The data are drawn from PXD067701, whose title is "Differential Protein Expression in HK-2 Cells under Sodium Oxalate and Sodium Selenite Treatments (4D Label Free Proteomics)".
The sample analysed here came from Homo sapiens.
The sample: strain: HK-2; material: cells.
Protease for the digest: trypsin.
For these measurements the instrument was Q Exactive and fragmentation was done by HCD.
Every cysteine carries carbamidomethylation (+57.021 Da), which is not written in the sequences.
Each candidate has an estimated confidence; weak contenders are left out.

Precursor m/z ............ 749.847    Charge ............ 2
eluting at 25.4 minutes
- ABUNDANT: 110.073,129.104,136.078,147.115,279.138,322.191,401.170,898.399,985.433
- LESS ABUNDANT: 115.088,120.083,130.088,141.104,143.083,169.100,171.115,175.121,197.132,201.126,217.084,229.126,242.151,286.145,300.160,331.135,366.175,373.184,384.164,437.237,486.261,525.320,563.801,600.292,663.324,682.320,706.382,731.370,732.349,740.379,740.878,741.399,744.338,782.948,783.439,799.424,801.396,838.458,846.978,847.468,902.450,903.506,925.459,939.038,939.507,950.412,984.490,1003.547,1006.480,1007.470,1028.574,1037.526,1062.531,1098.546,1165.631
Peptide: LGDDISSETSGDFR (confidence 0.99)
Mods: none; Elemental formula: C61H95N17O27; Bond coverage: 8 of 13; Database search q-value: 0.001; Protein: Annexin A3 (ANXA3, P12429); Protein positions: 140-153; Organism: Homo sapiens; Measured neutral mass: 1497.679 Da; Peptide ends: one end was not made by the enzyme; Order taken from the database: L1-G2, S7-E8, T9-D12
Annotated peaks: 175.121 is y1, 322.191 is y2, 682.320 is y6, 898.399 is y8, 985.433 is y9, 171.115 is b2, 286.145 is b3, 401.170 is b4, 120.083 is immonium F